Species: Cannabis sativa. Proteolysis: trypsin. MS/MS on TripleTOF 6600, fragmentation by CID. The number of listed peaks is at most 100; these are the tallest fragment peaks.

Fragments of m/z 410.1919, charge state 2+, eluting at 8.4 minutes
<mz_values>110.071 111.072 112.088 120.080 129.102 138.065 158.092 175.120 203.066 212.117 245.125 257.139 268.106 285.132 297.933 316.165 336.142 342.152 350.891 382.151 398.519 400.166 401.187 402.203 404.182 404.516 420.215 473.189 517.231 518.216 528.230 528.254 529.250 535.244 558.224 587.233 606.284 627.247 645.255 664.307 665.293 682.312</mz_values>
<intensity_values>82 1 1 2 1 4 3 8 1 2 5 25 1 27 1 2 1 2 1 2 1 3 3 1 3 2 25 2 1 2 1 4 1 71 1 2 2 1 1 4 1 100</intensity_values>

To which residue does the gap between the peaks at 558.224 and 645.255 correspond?
The residue matching the gap of 87.031 is serine (S), residue mass 87.032.

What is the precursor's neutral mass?
With 1.00728 as the proton mass, (m/z − 1.00728) × 2 = 818.369 Da.

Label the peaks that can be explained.
110.07 -> Imm-H, 120.08 -> Imm-F, 158.09 -> y1-NH3, 175.12 -> y1, 203.07 -> int(DS), 245.13 -> y2-NH3, 257.14 -> a2, 285.13 -> b2, 316.17 -> y3-NH3, 382.15 -> b3-H2O, 400.17 -> b3, 401.19 -> p-H2O^2+, 402.20 -> y4-H2O, 420.22 -> y4, 517.23 -> y5-H2O, 518.22 -> y5-NH3, 535.24 -> y5, 558.22 -> b5, 627.25 -> b6-H2O, 645.26 -> b6, 664.31 -> y6-H2O, 665.29 -> y6-NH3, 682.31 -> y6

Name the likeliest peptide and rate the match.
HFDSASR
Reliability: confident, 99%
Other candidates: none close

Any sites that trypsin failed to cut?
No, none.

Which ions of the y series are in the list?
y1, y4, y5 and y6.

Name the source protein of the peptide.
non-reducing end alpha-L-arabinofuranosidase (LOC115725031, A0A803QAR9), residues 444 to 450 (shared; other genes: 2).